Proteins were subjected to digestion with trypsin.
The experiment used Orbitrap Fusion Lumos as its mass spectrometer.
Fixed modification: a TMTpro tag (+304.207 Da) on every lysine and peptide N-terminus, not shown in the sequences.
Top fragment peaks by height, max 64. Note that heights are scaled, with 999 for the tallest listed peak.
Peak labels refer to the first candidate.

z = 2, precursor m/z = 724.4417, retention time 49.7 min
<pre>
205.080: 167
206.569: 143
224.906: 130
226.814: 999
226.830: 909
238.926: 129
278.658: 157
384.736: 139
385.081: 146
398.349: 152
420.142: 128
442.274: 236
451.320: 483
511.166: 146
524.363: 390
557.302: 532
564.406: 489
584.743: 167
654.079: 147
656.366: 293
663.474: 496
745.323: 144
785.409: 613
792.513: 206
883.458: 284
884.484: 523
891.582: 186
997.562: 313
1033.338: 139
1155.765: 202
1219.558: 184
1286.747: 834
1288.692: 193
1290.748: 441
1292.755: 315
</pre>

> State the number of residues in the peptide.
Number of residues: 7.

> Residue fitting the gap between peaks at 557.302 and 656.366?
Subtraction gives 99.064, which matches the residue mass of valine (V) (99.068).

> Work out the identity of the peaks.
451.320 = y1, 564.406 = y2, 663.474 = y3, 792.513 = y4, 891.582 = y5, 442.274 = b1, 557.302 = b2, 656.366 = b3, 785.409 = b4, 884.484 = b5, 997.562 = b6

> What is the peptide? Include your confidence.
#1 HDVEVLK, confident, 99%